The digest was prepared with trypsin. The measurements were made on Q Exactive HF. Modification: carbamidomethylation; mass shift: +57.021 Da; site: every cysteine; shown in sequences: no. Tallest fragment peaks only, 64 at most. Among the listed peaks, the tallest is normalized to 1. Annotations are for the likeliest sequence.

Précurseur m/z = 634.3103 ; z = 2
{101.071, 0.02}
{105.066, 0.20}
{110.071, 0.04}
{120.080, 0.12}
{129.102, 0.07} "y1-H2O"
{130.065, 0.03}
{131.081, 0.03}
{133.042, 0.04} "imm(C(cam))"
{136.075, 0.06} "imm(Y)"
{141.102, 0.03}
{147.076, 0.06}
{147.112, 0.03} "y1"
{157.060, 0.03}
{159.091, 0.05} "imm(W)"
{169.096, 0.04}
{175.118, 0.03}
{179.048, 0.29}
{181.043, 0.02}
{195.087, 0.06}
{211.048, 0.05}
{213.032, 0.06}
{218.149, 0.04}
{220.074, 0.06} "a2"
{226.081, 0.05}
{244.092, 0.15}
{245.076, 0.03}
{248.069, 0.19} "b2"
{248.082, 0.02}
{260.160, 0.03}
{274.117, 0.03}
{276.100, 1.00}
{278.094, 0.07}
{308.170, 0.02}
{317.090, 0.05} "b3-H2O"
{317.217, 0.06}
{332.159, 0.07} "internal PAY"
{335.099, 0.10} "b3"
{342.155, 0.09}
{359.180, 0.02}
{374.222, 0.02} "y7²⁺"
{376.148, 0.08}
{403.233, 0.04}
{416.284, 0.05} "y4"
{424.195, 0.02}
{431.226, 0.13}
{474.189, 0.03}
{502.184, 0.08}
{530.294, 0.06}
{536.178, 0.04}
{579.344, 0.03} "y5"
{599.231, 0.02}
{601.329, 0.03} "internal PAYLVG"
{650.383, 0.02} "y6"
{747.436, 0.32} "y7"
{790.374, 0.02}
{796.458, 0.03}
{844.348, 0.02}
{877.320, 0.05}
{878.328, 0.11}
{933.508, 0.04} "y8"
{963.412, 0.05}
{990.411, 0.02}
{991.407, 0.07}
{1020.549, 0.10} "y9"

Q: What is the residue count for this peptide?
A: It has 11 residues.

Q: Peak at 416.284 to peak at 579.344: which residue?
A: The gap is 163.060, which matches tyrosine (Y), residue mass 163.063.

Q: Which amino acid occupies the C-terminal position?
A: Lysine, i.e. K.

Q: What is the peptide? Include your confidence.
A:
* SCSWPAYLVGK	98%